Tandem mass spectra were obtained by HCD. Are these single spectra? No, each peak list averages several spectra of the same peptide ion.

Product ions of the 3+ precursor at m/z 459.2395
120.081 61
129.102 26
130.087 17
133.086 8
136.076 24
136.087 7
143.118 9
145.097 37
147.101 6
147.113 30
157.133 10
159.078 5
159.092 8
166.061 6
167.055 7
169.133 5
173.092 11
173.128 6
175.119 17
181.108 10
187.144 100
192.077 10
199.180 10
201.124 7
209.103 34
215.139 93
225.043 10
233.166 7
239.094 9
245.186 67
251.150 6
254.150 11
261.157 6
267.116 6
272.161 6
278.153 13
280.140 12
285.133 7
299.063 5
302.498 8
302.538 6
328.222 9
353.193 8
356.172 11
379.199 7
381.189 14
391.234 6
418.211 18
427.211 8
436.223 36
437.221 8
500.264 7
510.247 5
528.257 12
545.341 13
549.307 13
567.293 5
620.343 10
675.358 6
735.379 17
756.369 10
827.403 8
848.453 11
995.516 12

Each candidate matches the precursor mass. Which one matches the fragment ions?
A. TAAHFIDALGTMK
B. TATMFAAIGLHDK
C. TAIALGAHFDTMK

Which one? A, TAAHFIDALGTMK. Matches (b and y ions) = 14 for A, 2 for B and 5 for C.

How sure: near certain, 99%
Marked peaks:
- y1, 147.11
- y2, 278.15
- y3, 379.20
- y4, 436.22
- y5, 549.31
- y6, 620.34
- y7, 735.38
- y8, 848.45
- y9, 995.52
- b2, 173.09
- b4, 381.19
- b5, 528.26
- b7, 756.37
- b8, 827.40
- y1-18, 129.10
- y1-17, 130.09
- y4-18, 418.21
- b5-18, 510.25
- a2, 145.10
- a4, 353.19
- a5, 500.26
- internal LGT-18, 254.15
- internal LGT, 272.16
- internal AAH, 280.14
- internal AHF, 356.17
- internal AAHF, 427.21
- immonium F, 120.08
- y4 13C, 437.22